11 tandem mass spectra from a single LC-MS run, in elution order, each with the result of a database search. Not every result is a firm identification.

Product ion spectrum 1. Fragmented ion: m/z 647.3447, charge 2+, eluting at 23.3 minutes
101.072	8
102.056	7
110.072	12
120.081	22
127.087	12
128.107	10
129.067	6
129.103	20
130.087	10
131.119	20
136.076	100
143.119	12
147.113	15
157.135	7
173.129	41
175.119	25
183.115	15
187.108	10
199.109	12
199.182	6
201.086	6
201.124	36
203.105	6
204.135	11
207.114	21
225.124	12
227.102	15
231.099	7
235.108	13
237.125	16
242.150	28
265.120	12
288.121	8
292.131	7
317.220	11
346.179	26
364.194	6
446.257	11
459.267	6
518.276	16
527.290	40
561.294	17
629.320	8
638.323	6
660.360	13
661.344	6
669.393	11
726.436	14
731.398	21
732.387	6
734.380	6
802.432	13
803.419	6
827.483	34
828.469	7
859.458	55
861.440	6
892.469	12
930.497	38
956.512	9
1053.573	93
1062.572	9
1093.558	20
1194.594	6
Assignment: VTYAGAAVDELGK [very strong]
Explained peaks: 147.113: y1 | 204.135: y2 | 317.220: y3 | 561.294: y5 | 660.360: y6 | 731.398: y7 | 802.432: y8 | 859.458: y9 | 930.497: y10 | 1093.558: y11 | 201.124: b2 | 129.103: y1-18 | 130.087: y1-17 | 187.108: y2-17 | 183.115: b2-18 | 346.179: b3-18 | 173.129: a2 | 101.072: int(AG-28) | 129.067: int(AG) | 207.114: int(YA-28) | 235.108: int(YA) | 237.125: int(TY-28) | 242.150: int(AAV) | 265.120: int(TY) | 292.131: int(YAG) | 102.056: E immonium | 136.076: Y immonium

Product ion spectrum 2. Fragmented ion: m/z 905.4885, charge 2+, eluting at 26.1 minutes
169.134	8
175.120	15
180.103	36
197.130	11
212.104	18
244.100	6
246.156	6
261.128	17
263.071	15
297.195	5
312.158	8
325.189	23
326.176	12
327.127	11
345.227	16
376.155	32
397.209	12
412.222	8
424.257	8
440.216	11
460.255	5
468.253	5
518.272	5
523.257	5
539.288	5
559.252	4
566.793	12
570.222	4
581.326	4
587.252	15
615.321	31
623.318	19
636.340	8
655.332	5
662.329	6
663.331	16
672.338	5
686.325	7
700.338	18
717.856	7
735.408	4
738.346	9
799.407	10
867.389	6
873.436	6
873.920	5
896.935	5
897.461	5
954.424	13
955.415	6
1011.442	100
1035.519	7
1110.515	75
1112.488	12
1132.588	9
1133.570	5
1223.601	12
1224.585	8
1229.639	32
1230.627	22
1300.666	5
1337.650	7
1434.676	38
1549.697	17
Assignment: ALPVEAPPPGPEGAPSAPR [moderate]
Explained peaks: 175.120: y1 | 1035.519: y11 | 518.272: y11^2+ | 1132.588: y12 | 566.793: y12^2+ | 1229.639: y13 | 615.321: y13^2+ | 1300.666: y14 | 581.326: b6 | 326.176: y3-17

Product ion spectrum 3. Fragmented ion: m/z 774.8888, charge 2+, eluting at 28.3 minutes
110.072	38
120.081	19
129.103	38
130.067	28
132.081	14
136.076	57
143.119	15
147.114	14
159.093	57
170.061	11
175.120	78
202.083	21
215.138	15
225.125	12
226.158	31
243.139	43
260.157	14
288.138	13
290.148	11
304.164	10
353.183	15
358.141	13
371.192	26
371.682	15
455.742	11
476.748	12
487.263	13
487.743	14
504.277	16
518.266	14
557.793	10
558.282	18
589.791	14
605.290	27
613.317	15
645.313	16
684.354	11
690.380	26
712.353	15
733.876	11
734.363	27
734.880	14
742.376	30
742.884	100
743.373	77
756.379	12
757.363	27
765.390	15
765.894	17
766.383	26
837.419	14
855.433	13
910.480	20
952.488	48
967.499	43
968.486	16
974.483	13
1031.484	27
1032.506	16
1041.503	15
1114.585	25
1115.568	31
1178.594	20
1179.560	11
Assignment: (fo)-TLQFGHM(ox)SVTVER [strong]
Explained peaks: 175.120: y1 | 304.164: y2 | 504.277: y4 | 690.380: y6 | 837.419: y7 | 974.483: y8 | 487.743: y8^2+ | 1031.484: y9 | 1178.594: y10 | 589.791: y10^2+ | 243.139: b2 | 371.192: b3 | 518.266: b4 | 712.353: b6 | 487.263: y4-17 | 910.480: y8-64 | 455.742: y8-64^2+ | 967.499: y9-64 | 557.793: y10-64^2+ | 645.313: y11-17^2+ | 225.125: b2-18 | 353.183: b3-18 | 215.138: a2 | 684.354: a6 | 742.884: prec-64^2+ | 766.383: prec-17^2+ | 110.072: H immonium | 120.081: F immonium

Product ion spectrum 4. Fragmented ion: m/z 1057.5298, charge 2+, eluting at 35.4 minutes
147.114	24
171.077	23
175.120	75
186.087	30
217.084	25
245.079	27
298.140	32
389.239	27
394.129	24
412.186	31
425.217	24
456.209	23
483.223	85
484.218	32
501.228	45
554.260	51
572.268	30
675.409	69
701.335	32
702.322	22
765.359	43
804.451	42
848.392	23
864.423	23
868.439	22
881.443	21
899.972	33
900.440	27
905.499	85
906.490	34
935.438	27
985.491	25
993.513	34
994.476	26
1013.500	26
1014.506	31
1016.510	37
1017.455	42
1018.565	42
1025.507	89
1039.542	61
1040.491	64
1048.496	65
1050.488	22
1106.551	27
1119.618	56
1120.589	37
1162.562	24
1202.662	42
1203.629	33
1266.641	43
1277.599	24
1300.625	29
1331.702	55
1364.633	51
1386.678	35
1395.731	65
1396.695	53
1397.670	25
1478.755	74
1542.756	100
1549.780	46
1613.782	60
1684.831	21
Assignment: ESVNAAFEM(ox)TLTEGSK(me)LEK [strong]
Explained peaks: 147.114: y1 | 389.239: y3 | 675.409: y6 | 804.451: y7 | 905.499: y8 | 1018.565: y9 | 1119.618: y10 | 1266.641: y11 | 1395.731: y12 | 1542.756: y13 | 1613.782: y14 | 1684.831: y15 | 217.084: b2 | 501.228: b5 | 572.268: b6 | 848.392: b8 | 1202.662: y11-64 | 1331.702: y12-64 | 298.140: b3-18 | 412.186: b4-18 | 483.223: b5-18 | 554.260: b6-18 | 701.335: b7-18 | 702.322: b7-17 | 1048.496: prec-18^2+ | 186.087: int(NA)

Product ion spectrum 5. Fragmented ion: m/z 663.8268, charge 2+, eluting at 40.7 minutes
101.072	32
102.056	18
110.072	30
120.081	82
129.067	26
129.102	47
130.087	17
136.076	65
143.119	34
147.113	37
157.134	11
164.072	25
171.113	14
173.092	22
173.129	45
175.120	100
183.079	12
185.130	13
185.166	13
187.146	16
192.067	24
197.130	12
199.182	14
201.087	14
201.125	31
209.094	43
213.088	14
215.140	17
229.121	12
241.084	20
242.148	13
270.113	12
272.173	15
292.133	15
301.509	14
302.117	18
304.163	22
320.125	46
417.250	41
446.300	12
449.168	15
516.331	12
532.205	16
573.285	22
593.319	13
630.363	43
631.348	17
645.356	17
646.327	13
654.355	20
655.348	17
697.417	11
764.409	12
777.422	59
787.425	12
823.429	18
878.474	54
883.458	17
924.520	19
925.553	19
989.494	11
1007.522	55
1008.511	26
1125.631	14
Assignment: (fo)-YQETFNVIER [strong]
Explained peaks: 175.120: y1 | 304.163: y2 | 417.250: y3 | 630.363: y5 | 777.422: y6 | 878.474: y7 | 1007.522: y8 | 192.067: b1 | 320.125: b2 | 449.168: b3 | 989.494: y8-18 | 302.117: b2-18 | 532.205: b4-18 | 164.072: a1 | 292.133: a2 | 101.072: Q immonium | 102.056: E immonium | 120.081: F immonium | 136.076: Y immonium

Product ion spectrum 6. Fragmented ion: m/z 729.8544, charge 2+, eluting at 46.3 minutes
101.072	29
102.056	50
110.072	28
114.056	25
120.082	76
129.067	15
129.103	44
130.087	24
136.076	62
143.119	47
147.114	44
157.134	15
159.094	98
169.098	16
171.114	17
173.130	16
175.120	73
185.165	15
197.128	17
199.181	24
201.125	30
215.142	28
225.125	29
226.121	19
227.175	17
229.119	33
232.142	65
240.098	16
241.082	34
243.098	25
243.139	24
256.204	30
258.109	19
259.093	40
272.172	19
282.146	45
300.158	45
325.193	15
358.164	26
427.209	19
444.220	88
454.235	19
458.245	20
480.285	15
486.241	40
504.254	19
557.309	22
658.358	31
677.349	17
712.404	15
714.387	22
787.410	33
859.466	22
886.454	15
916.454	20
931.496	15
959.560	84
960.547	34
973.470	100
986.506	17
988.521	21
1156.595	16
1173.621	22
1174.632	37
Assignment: (fo)-ITGWGEETLPDGR [strong]
Explained peaks: 175.120: y1 | 232.142: y2 | 444.220: y4 | 557.309: y5 | 658.358: y6 | 787.410: y7 | 916.454: y8 | 973.470: y9 | 243.139: b2 | 300.158: b3 | 486.241: b4 | 225.125: b2-18 | 282.146: b3-18 | 215.142: a2 | 458.245: a4 | 102.056: E immonium | 159.094: W immonium

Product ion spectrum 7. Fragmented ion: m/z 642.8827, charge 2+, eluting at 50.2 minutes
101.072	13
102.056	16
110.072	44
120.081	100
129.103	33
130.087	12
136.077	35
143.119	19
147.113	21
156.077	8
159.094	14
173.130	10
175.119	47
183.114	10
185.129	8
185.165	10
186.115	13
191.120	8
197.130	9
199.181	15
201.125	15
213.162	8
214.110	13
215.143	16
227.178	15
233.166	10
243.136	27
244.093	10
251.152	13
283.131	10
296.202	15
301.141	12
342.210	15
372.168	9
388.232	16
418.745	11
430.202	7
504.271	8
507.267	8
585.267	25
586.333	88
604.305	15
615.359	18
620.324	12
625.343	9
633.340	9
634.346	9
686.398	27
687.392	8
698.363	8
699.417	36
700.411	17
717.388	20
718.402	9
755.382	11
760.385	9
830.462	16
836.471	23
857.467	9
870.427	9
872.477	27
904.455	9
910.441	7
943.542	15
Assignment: LQ(deam)VLLLTDGVGR [strong]
Explained peaks: 175.119: y1 | 388.232: y4 | 604.305: y6 | 717.388: y7 | 830.462: y8 | 943.542: y9 | 586.333: y11^2+ | 243.136: b2 | 215.143: a2

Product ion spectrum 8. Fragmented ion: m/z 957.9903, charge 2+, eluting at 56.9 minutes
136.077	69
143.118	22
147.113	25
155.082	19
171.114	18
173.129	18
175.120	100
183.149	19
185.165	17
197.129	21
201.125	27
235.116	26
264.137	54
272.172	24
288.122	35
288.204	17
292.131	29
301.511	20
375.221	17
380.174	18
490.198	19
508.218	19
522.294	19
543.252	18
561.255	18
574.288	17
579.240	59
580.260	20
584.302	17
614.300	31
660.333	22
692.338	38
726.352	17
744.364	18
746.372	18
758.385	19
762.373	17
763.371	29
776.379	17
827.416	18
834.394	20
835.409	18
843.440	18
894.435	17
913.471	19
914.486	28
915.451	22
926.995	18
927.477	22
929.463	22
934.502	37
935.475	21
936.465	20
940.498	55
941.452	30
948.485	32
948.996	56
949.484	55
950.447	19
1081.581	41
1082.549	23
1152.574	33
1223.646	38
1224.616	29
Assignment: (cam)-AYSEALAAFGNGALFVEK [moderate]
Explained peaks: 147.113: y1 | 375.221: y3 | 522.294: y4 | 934.502: y9 | 1081.581: y10 | 1223.646: y12 | 292.131: b2 | 579.240: b5 | 692.338: b6 | 763.371: b7 | 834.394: b8 | 490.198: b4-18 | 264.137: a2 | 948.996: prec-18^2+ | 949.484: prec-17^2+ | 288.122: int(SEA) | 136.077: Y immonium

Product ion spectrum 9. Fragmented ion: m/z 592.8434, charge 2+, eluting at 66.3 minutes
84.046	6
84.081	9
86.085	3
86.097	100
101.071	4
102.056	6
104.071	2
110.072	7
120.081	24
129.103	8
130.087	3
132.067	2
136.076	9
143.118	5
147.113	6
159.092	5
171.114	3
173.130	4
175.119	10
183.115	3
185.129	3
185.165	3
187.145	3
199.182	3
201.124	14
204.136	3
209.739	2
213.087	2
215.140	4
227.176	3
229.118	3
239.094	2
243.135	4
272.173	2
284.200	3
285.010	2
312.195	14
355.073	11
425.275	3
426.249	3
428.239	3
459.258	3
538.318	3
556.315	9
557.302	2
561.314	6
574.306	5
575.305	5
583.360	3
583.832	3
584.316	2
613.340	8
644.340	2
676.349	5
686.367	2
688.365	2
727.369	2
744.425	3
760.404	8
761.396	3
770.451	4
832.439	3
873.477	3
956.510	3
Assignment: (fo)-GILLFGPPGTGK [moderate]
Explained peaks: 147.113: y1 | 204.136: y2 | 459.258: y5 | 556.315: y6 | 613.340: y7 | 760.404: y8 | 873.477: y9 | 312.195: b3 | 425.275: b4 | 129.103: y1-18 | 130.087: y1-17 | 428.239: y9-18^2+ | 171.114: a2 | 284.200: a3 | 583.832: prec-18^2+ | 584.316: prec-17^2+ | 199.182: int(IL-28) | 227.176: int(IL) | 84.081: K-17 immonium | 86.097: L/I immonium | 120.081: F immonium

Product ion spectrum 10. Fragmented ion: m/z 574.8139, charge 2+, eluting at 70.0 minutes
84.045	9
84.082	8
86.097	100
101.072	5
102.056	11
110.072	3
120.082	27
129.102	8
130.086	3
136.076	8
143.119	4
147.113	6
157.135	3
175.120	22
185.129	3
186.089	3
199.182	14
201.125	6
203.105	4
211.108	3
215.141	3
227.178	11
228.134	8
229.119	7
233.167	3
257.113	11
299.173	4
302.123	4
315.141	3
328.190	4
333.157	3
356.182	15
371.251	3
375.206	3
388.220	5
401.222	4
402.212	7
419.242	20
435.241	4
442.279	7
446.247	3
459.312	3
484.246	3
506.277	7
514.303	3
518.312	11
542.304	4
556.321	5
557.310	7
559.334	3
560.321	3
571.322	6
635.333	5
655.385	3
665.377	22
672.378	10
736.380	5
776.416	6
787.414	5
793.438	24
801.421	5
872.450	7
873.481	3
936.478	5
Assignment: (fo)-DIVQFVPFR [strong]
Explained peaks: 175.120: y1 | 419.242: y3 | 518.312: y4 | 665.377: y5 | 793.438: y6 | 257.113: b2 | 356.182: b3 | 484.246: b4 | 402.212: y3-17 | 776.416: y6-17 | 229.119: a2 | 328.190: a3 | 228.134: int(VQ) | 375.206: int(VQF) | 84.045: Q-17 immonium | 86.097: L/I immonium | 101.072: Q immonium | 120.082: F immonium

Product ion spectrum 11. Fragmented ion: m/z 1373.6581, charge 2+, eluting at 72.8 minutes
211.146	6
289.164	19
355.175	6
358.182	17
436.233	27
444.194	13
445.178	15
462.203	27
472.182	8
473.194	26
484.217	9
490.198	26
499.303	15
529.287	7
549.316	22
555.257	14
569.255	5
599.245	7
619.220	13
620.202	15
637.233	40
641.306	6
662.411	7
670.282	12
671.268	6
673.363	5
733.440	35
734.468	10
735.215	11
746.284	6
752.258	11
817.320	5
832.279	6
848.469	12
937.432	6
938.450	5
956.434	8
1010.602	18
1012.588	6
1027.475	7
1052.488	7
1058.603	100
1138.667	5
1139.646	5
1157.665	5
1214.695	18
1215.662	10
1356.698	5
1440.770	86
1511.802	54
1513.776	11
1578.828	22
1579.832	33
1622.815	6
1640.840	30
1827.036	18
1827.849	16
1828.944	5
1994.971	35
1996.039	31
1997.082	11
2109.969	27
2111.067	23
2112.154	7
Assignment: QC(triox)PIM(ox)DPAWEAPEGVPIDAIIFGGR [moderate]
Explained peaks: 289.164: y3 | 436.233: y4 | 549.316: y5 | 662.411: y6 | 733.440: y7 | 848.469: y8 | 1058.603: y10 | 1157.665: y11 | 1214.695: y12 | 1440.770: y14 | 1511.802: y15 | 1640.840: y16 | 490.198: b4 | 637.233: b5 | 752.258: b6 | 1139.646: y11-18 | 472.182: b4-18 | 619.220: b5-18 | 620.202: b5-17 | 832.279: b7-17 | 462.203: a4 | 211.146: int(PI) | 355.175: int(PAW) | 358.182: int(PIM(ox)) | 555.257: int(PAWEA)

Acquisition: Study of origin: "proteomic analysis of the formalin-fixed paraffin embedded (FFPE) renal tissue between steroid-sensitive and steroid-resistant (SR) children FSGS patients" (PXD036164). The origin of the sample is Homo sapiens. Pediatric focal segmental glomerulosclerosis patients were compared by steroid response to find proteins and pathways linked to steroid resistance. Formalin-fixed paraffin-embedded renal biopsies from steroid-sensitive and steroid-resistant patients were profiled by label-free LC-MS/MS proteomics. Sample details: material: kidney biopsy, formalin-fixed paraffin-embedded; clinical group: focal segmental glomerulosclerosis (children). Cleavage enzyme: trypsin. Acquisition details: instrument Q Exactive HF, fragmentation HCD.